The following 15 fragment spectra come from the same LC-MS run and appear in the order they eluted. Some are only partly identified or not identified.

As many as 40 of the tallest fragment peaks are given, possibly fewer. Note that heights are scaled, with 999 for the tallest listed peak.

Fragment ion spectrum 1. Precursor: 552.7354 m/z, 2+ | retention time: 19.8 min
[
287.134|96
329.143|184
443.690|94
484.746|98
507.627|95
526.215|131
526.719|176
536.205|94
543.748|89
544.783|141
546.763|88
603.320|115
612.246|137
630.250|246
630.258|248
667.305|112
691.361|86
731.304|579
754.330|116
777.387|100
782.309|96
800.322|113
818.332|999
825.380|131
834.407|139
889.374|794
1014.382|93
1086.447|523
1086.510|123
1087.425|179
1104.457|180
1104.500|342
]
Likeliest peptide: TNASTEM(ox)TPH
P(correct): 0.80
Other possibilities: TNASTEMTPH(ox) 0.05
Assignments (first sequence): 287.134: b3, 612.246: y5-H2O, 630.258: y5, 667.305: y6-CH4SO, 731.304: y6, 800.322: y7-H2O, 818.332: y7, 825.380: y8-CH4SO, 889.374: y8, 1104.457: p

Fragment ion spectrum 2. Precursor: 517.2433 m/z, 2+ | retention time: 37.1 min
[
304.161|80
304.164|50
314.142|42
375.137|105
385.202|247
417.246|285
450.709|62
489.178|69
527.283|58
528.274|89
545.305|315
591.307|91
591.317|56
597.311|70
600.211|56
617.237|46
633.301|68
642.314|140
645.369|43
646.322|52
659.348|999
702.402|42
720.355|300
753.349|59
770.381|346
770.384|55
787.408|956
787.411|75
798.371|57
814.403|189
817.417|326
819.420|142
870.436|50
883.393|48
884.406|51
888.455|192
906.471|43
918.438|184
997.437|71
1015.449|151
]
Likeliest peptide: N(deam)MQNQLER
P(correct): 0.99
Other possibilities: none found
Assignments: 304.161: y2, 375.137: b3, 385.202: y6-H2O(2+), 417.246: y3, 489.178: b4, 528.274: y4-NH3, 545.305: y4, 600.211: b5-NH3, 617.237: b5, 659.348: y5, 770.381: y6-NH3, 787.408: y6

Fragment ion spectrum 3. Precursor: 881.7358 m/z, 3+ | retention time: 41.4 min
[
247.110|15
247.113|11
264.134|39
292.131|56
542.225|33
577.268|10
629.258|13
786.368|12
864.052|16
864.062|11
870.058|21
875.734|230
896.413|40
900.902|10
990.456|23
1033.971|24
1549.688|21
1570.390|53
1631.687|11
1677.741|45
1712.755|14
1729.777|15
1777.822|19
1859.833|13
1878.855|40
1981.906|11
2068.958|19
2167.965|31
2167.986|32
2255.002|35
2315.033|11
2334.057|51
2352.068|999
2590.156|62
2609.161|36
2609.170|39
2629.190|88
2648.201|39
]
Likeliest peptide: QYPSTSTTVEGH(cam)TDSVGTDAYNQK
P(correct): 0.30
Other possibilities: none found
Assignments: 264.134: a2, 292.131: b2, 577.268: b5, 875.734: p-H2O(3+), 896.413: y8, 990.456: y18(2+), 1033.971: y19(2+), 1549.688: y14, 1631.687: b15-NH3, 1729.777: b16-H2O, 1777.822: y16, 1878.855: y17, 2167.965: y20, 2255.002: b21, 2334.057: y22-H2O, 2352.068: y22

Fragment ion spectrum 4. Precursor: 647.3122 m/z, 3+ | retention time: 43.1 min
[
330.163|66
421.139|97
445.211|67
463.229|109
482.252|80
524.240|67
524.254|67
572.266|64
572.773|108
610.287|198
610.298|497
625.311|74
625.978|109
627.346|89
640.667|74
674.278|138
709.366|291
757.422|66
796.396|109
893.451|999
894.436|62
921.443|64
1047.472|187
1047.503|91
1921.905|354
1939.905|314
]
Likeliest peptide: TSK(cam)PGVSGM(ox)EPSVFSSNR
P(correct): 0.25
Other possibilities: (cam)-TSKPGVSGM(ox)EPSVFSSNR 0.10
Assignments (first sequence): 421.139: int(SGM(ox)E), 445.211: y4-H2O, 463.229: y4, 524.240: b10(2+), 572.773: b11(2+), 610.298: y5, 625.978: p-CH4SO(3+), 627.346: b6, 709.366: y6, 796.396: y7, 893.451: y8, 1047.472: b10

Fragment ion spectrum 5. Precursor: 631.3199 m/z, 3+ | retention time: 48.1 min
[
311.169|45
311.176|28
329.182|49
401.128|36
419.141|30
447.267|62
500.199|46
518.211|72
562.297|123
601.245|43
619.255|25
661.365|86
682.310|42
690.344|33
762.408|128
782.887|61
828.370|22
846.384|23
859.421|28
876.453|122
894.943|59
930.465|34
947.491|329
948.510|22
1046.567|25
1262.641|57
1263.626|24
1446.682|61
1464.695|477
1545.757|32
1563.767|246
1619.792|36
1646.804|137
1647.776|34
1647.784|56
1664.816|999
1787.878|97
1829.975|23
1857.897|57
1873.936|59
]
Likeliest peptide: NITVSDDTVANTVDK(cam)SR
P(correct): 0.70
Other possibilities: none found
Assignments: 311.169: b3-H2O, 329.182: b3, 419.141: int(SDDT), 447.267: y3, 562.297: y4, 661.365: y5, 762.408: y6, 828.370: b8-H2O, 846.384: b8, 859.421: b16(2+), 876.453: y7, 930.465: y8-NH3, 947.491: y8, 1046.567: y9, 1262.641: y11, 1446.682: y13-H2O, 1464.695: y13, 1545.757: y14-H2O, 1563.767: y14, 1646.804: y15-H2O, 1647.784: y15-NH3, 1664.816: y15

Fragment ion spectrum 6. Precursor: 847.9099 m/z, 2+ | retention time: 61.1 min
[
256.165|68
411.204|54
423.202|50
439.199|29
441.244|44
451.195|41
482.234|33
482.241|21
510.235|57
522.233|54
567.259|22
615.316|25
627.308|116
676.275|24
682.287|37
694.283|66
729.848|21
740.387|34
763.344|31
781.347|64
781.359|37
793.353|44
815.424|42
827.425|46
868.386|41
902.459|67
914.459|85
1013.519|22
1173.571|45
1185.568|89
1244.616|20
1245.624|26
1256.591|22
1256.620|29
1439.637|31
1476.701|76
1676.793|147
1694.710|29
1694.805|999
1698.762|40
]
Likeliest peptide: none found

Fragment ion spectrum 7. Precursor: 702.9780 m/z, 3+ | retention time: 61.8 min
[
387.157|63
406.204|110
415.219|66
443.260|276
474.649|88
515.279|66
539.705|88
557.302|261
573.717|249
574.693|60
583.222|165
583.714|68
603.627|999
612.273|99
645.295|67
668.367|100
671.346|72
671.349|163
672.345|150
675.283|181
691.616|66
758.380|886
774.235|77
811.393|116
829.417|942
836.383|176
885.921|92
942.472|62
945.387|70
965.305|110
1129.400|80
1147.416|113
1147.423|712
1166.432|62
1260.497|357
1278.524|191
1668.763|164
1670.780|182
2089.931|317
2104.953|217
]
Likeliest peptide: DGYTPDYEISLASNNPQAK, carrying an aluminium ion in place of three protons (+23.958 Da) at an undetermined site
P(correct): 0.40
Other possibilities: none found
Assignments: 406.204: y8-H2O(2+), 415.219: y8(2+), 443.260: y4, 515.279: y10(2+), 557.302: y5, 671.349: y6, 758.380: y7, 811.393: y8-H2O, 829.417: y8, 965.305: b8, 1147.416: b10-H2O, 1260.497: b11-H2O, 1278.524: b11, 1670.780: y15

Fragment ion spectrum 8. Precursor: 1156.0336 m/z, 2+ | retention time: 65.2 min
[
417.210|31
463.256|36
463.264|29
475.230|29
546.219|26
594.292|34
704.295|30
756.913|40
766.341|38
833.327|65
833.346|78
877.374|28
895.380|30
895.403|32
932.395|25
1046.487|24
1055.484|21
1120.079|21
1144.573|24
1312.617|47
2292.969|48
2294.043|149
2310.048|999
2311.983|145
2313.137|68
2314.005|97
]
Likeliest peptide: SYVLMDGESGQVLVENN(deam)GDQR
P(correct): 0.75
Other possibilities: SYVLMDGESGQVLVEN(deam)NGDQR 0.10
Assignments (first sequence): 463.256: b4, 475.230: y4, 594.292: b5, 704.295: y6, 766.341: b7, 833.346: y7, 877.374: b8-H2O, 895.380: b8, 932.395: y8, 1144.573: y10, 1312.617: y12-NH3

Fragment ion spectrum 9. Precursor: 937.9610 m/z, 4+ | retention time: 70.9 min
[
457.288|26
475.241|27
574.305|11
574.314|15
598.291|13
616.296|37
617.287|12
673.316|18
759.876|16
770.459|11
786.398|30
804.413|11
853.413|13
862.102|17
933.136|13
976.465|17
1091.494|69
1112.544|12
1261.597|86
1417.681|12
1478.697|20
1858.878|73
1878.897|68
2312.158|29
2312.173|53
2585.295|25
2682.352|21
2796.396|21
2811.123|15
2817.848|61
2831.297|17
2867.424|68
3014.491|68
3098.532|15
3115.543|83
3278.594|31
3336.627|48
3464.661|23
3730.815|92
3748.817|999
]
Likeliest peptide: LGNEGYTFANVN(deam)GVPEAHDDDKTVSVTFVVDPGKR
P(correct): 0.70
Other possibilities: LGNEGYTFAN(deam)VNGVPEAHDDDKTVSVTFVVDPGKR 0.10
Assignments (first sequence): 457.288: y4, 770.459: y7, 804.413: y22(3+), 1112.544: y31(3+), 2312.158: y21, 2682.352: y25, 2796.396: y26, 2867.424: y27, 3014.491: y28, 3098.532: y29-NH3, 3115.543: y29, 3278.594: y30, 3464.661: y32, 3748.817: p

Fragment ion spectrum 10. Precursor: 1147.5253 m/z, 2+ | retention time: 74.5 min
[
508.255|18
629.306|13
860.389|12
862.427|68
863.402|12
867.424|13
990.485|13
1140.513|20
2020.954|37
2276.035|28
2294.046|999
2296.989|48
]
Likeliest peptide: ASDPLSSTTWEEQPAWSVM(ox)R
P(correct): 0.85
Other possibilities: none found
Assignments: 508.255: y4, 862.427: y7, 990.485: y8, 2020.954: y17, 2294.046: p

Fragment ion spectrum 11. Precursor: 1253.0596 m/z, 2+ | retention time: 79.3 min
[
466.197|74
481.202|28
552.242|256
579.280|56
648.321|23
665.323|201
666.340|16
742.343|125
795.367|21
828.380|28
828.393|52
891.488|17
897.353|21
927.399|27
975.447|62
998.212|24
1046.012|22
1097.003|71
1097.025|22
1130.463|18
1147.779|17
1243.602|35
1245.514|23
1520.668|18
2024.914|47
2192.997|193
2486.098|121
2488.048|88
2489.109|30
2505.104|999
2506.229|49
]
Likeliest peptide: GGGEPAT(-h2o)IYFDNSQTGWYLGM(ox)DK
P(correct): 0.20
Other possibilities: GGGE(-h2o)PATIYFDNSQTGWYLGM(ox)DK 0.10
Assignments (first sequence): 466.197: y4, 552.242: b7, 579.280: y5, 665.323: b8, 742.343: y6, 828.393: b9, 975.447: b10, 1520.668: b15, 2505.104: p

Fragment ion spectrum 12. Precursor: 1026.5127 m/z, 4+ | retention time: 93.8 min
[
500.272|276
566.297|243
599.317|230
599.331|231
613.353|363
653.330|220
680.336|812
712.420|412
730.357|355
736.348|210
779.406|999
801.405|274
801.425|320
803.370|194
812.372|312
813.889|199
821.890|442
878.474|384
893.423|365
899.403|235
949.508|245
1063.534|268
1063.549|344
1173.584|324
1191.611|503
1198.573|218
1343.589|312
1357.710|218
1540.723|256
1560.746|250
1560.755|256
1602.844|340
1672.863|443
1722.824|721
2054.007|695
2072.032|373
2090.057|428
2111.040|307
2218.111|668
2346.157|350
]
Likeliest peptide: WTTPIM(ox)YDGYVNVTVQQGSSSVAPEAIQNAVVNYAQGK selected as M+1
P(correct): 0.80
Other possibilities: none found
Assignments: 566.297: y5, 599.317: b5, 680.336: y6, 779.406: y7, 801.425: y15(2+), 878.474: y8, 949.508: y9, 1063.549: y10, 1173.584: y23(2+), 1191.611: y11, 1343.589: b11, 1672.863: y16, 2072.032: y21-H2O, 2090.057: y21, 2218.111: y22, 2346.157: y23

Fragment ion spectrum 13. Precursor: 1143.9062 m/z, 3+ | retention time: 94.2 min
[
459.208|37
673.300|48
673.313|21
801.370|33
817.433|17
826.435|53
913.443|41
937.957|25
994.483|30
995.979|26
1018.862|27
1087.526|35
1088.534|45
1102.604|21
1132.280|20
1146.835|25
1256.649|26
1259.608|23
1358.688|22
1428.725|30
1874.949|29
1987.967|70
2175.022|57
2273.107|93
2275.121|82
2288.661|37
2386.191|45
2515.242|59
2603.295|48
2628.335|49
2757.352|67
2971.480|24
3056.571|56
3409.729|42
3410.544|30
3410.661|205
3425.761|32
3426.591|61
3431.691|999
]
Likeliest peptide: SEEIDVQLEIVWNPVDSTSSQQQAELNNKK selected as M+1
P(correct): 0.85
Other possibilities: none found
Assignments: 459.208: b4, 673.300: b6, 801.370: b7, 994.483: y18(2+), 1087.526: y19(2+), 1987.967: y18, 2273.107: y20, 2386.191: y21, 2515.242: y22, 2628.335: y23

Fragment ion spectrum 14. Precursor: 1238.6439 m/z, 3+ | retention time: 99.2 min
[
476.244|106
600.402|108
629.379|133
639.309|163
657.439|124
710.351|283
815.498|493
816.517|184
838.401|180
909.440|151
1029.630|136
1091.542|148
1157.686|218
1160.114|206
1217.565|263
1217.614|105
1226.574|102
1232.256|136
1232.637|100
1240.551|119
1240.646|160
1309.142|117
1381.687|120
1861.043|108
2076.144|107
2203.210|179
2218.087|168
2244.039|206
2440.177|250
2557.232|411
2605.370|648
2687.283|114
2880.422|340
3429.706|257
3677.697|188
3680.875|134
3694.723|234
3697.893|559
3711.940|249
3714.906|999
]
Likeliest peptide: NADPQLAQATVTWNQNTN(deam)QFTLVGATIGTGVLAVAK
P(correct): 0.65
Other possibilities: NADPQLAQATVTWNQNTNQ(deam)FTLVGATIGTGVLAVAK 0.15
Assignments (first sequence): 600.402: y6, 639.309: b6, 657.439: y7, 710.351: b7, 815.498: y9, 838.401: b8, 909.440: b9, 1029.630: y11, 1091.542: b11-H2O, 1157.686: y13, 1232.637: p-H2O(3+), 1861.043: y19, 2076.144: y21, 2244.039: b20, 2440.177: b22-H2O, 2557.232: b23, 2605.370: y25

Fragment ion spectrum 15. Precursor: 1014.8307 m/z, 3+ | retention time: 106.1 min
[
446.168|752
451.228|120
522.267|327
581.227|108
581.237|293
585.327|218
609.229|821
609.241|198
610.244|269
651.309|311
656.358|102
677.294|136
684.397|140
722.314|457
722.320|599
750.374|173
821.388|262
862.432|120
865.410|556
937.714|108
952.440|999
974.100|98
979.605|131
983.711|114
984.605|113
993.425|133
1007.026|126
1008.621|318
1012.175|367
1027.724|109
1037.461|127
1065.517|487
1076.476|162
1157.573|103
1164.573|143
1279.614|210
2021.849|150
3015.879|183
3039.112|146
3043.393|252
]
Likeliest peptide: AN(-nh3)YNYIVDTGVIVADTADVLSDVEAEFR
P(correct): 0.35
Other possibilities: ANYN(-nh3)YIVDTGVIVADTADVLSDVEAEFR 0.35
Assignments (first sequence): 446.168: b4, 451.228: y3, 522.267: y4, 581.237: a5, 609.229: b5, 651.309: y5, 722.314: b6, 750.374: y6, 821.388: b7, 865.410: y7, 952.440: y8, 1037.461: b9, 1065.517: y9, 1076.476: b10-H2O, 1164.573: y10, 1279.614: y11

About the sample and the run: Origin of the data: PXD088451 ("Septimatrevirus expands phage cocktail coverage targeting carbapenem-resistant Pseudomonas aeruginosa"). The digest was prepared with trypsin. Acquired on timsTOF HT.